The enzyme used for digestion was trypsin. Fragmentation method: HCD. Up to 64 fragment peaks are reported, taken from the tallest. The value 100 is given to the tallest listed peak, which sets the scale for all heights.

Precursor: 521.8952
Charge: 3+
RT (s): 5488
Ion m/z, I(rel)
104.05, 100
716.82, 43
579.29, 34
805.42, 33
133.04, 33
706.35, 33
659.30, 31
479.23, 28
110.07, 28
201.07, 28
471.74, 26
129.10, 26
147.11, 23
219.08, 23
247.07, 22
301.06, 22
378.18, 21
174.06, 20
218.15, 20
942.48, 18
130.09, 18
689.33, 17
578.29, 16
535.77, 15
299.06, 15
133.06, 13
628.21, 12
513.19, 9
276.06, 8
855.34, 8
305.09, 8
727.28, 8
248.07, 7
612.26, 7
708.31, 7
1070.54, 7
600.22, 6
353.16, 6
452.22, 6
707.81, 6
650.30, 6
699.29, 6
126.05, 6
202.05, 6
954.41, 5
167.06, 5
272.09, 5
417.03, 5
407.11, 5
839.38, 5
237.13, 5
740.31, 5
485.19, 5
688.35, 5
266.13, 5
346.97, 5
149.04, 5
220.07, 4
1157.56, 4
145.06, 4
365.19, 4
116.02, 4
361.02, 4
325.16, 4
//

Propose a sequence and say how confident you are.
  MDC[Carbamidomethyl]SGAHVQVTC[Carbamidomethyl]AK: confident

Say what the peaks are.
104.05	M immonium
110.07	H immonium
129.10	y1-H2O
130.09	y1-NH3
133.04	C(cam) immonium
145.06	internal SG
147.11	y1
218.15	y2
219.08	a2
220.07	internal C[Carbamidomethyl]S-CO
237.13	internal HV
247.07	b2
248.07	internal C[Carbamidomethyl]S
266.13	internal GAH
276.06	internal DC[Carbamidomethyl]
305.09	internal C[Carbamidomethyl]SG
353.16	internal SGAH
365.19	internal HVQ
378.18	y3
407.11	b3
471.74	y8^2+
479.23	y4
535.77	y10^2+
578.29	y5
579.29	y11^2+
650.30	y12-H2O^2+
659.30	y12^2+
688.35	y6-H2O
689.33	y6-NH3
706.35	y6
707.81	y13-H2O^2+
708.31	y13-NH3^2+
716.82	y13^2+
805.42	y7
942.48	y8
1070.54	y10

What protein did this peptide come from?
Leucine-rich repeat-containing protein 37A (LRRC37A, A6NMS7), residues 1503 to 1516; number of other genes with the same peptide: 2.

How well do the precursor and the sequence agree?
Error -0.1 ppm vs. calculated m/z 521.8953.

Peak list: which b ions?
b2 and b3.